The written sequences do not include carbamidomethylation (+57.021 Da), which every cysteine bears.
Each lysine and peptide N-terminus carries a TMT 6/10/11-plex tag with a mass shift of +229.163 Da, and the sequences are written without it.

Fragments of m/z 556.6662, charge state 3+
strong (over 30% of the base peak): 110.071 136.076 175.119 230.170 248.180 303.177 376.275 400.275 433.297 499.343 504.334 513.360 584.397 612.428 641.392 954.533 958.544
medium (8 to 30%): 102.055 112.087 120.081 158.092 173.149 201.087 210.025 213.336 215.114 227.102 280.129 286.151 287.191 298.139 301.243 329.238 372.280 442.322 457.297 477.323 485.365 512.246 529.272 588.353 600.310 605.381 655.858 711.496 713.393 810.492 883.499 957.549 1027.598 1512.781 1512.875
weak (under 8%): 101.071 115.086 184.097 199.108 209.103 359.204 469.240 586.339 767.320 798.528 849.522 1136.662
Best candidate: VAVIVSNDHAGK, probability 0.99
Mods: only the fixed ones; Matched intensity: 39%; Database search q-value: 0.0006; From protein: IgGFc-binding protein (FCGBP, Q9Y6R7); Protein positions: 5356-5367; Organism: Homo sapiens; Residues whose order the peaks leave open: N7-D8
Marked peaks: immonium H at 110.071, cleaved tag at 230.170, a(1) at 301.243, b(1) at 329.238, a(2) at 372.280, y(1) at 376.275, b(2) at 400.275, y(2) at 433.297, b(3) at 499.343, y(3) at 504.334, b(4) at 612.428, y(4) at 641.392, b(5) at 711.496, b(6) at 798.528, b(8) at 1027.598

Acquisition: Source species: Homo sapiens. Conditions of this sample: material: esophageal biopsy; multiplexed: Barrett's esophagus, paired adjacent normal and non-Barrett's control biopsies. Digestion protease: trypsin. Acquisition instrument: Q Exactive HF-X. Fragments with a clear isotope pattern were recalculated as singly charged ions.